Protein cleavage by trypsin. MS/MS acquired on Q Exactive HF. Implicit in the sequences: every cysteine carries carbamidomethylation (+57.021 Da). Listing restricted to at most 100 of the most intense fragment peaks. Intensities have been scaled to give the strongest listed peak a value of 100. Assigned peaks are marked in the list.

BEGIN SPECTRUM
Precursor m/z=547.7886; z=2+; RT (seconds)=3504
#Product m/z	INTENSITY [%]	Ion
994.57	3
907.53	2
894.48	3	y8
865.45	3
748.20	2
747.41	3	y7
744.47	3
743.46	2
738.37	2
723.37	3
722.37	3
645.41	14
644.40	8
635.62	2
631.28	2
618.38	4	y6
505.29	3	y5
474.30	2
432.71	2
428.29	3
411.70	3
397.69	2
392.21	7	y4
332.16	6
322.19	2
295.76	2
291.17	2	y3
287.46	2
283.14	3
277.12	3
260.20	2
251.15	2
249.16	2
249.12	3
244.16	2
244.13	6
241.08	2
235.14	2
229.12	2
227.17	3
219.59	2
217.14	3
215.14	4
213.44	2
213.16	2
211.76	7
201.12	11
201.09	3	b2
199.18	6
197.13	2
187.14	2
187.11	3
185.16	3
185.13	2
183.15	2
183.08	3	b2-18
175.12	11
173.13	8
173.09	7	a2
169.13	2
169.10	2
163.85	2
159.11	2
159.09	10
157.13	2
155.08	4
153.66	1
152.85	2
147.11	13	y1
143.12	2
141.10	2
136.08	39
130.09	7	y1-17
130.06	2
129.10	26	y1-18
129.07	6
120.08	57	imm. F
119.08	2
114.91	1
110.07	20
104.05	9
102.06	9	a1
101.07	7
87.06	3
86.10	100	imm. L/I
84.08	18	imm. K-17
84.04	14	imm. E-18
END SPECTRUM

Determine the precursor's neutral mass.
That works out to 1093.563 Da: (m/z − 1.00728) × 2.

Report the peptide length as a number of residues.
10 residues in total.

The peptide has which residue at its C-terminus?
Lysine (K)

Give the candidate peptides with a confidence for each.
EAFELLTGSK - 98%

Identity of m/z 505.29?
The identity of the m/z 505.29 peak is y5: the last 5 residues (LTGSK), charge 1+.